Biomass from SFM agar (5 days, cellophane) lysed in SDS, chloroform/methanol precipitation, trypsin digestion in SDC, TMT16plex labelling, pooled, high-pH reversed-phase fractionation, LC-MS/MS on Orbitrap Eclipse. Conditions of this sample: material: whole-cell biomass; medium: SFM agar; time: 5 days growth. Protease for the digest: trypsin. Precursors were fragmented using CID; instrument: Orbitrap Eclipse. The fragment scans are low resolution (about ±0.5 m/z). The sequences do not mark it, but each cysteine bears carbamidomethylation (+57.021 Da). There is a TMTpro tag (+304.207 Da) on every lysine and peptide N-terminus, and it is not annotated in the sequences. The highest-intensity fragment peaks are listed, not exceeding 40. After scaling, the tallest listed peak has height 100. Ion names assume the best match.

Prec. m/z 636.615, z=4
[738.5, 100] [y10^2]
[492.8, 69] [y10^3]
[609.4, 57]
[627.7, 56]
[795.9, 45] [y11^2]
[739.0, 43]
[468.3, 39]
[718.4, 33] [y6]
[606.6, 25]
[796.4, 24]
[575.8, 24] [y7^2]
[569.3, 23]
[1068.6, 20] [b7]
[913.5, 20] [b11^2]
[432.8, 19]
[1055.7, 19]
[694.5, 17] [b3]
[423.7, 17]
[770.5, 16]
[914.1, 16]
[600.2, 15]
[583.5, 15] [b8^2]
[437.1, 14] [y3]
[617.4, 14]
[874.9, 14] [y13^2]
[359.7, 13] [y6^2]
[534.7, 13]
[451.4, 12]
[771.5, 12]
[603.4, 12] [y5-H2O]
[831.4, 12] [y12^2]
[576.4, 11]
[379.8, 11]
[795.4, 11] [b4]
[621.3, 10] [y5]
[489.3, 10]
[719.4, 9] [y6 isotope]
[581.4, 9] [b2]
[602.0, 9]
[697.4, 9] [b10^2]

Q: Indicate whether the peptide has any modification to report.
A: The answer is no.

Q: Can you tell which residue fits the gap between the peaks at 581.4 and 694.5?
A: They sit 113.1 apart, and that matches leucine or isoleucine (L/I) (residue mass 113.1).

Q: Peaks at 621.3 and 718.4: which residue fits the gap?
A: It works out to 97.1, which fits proline (P) (residue mass 97.1).

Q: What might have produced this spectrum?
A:
- LYLTSADPEVKPALDFR, very high, 99%

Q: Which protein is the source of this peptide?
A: Choline dehydrogenase (KY5_4921, A0A291QE08), residues 368 to 384.

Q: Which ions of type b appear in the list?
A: b2, b3, b4, b7, b8, b10 and b11.